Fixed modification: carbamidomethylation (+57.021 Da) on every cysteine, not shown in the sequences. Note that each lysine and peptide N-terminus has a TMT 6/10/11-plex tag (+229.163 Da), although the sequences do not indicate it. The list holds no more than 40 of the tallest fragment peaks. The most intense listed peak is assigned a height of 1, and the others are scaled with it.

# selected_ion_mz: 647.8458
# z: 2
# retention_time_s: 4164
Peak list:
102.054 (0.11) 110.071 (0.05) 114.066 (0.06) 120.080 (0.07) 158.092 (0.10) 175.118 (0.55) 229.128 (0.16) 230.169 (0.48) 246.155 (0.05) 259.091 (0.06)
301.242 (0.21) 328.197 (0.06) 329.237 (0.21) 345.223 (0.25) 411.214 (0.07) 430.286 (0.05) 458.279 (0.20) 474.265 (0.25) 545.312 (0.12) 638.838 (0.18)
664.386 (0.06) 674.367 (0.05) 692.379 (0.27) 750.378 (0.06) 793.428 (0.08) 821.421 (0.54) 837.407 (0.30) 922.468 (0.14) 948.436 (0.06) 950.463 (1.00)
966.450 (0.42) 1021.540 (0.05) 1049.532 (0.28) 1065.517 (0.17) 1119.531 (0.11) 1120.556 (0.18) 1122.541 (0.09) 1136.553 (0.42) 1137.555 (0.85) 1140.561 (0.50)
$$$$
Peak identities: 175.12 is y(1); 246.16 is y(2); 345.22 is y(3); 474.27 is y(4); 750.38 is y(6); 837.41 is y(7); 966.45 is y(8); 329.24 is b(1); 458.28 is b(2); 545.31 is b(3); 692.38 is b(4); 821.42 is b(5); 950.46 is b(6); 1049.53 is b(7); 158.09 is y(1)-NH3; 229.13 is y(2)-NH3; 328.20 is y(3)-NH3; 948.44 is y(8)-H2O; 674.37 is b(4)-H2O; 301.24 is a(1); 430.29 is a(2); 664.39 is a(4); 793.43 is a(5); 922.47 is a(6); 1021.54 is a(7); 638.84 is p-H2O^2; 259.09 is internal EE; 102.05 is immonium E; 120.08 is immonium F; 230.17 is whole tag
Sequence: VESFEEVAR, probability 99%
Modified residues: only the fixed ones
Precursor error: +0.2 ppm
Organism: Felis catus
Measured neutral mass: 1293.677 Da
Order not shown by the fragments: none

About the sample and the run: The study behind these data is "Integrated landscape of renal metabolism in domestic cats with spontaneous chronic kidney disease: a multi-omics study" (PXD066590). The sample originates from Felis catus. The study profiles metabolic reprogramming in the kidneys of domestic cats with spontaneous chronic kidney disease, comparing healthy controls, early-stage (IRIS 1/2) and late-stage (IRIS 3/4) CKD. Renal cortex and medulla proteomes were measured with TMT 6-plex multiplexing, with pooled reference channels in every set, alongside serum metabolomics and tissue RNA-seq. Sample conditions: material: kidney cortex. Digested with trypsin. The measurements were made on Orbitrap Fusion Lumos.